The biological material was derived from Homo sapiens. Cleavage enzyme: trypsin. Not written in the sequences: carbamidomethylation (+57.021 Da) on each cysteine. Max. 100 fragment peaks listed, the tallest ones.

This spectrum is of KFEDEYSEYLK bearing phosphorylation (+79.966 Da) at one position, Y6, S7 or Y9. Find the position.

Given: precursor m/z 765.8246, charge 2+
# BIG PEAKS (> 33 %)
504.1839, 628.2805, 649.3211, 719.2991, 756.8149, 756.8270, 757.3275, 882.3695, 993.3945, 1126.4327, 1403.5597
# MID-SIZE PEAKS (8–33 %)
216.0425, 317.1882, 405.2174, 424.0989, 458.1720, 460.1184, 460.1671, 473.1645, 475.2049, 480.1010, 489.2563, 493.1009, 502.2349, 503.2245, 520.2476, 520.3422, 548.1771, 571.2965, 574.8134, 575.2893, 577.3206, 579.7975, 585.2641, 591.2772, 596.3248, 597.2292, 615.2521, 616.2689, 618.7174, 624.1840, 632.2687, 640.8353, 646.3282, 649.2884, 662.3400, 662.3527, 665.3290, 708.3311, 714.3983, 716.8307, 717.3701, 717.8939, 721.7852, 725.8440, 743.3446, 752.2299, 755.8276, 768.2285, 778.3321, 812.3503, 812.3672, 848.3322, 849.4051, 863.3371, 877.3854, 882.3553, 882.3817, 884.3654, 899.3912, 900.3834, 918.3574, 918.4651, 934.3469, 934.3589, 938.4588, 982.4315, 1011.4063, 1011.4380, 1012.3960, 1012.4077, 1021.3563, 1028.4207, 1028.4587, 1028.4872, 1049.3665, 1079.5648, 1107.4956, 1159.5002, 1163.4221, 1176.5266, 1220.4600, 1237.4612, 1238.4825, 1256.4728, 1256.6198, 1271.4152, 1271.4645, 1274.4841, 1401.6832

Modified at Y9: KFEDEYSEY[+79.9663]LK. The evidence from y3 at 503.2245, b7 at 899.3912 and b8 at 1028.4207 fits Y9 and not S7. Y9, not Y6, is consistent with y5 at 719.2991, b7 at 899.3912 and b8 at 1028.4207.

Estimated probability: 0.99
Annotated peaks: 216.0425 is Y(ph) immonium, 405.2174 is b3, 502.2349 is b4-18, 503.2245 is y3, 520.2476 is b4, 615.2521 is y4-17, 632.2687 is y4, 649.2884 is b5, 716.8307 is precursor-98(2+), 719.2991 is y5, 756.8149 is precursor-18(2+), 757.3275 is precursor-17(2+), 812.3503 is b6, 882.3553 is b7-17, 882.3695 is y6, 899.3912 is b7, 993.3945 is y7-18, 1011.4063 is y7, 1028.4207 is b8, 1126.4327 is y8, 1237.4612 is y9-18, 1271.4645 is b9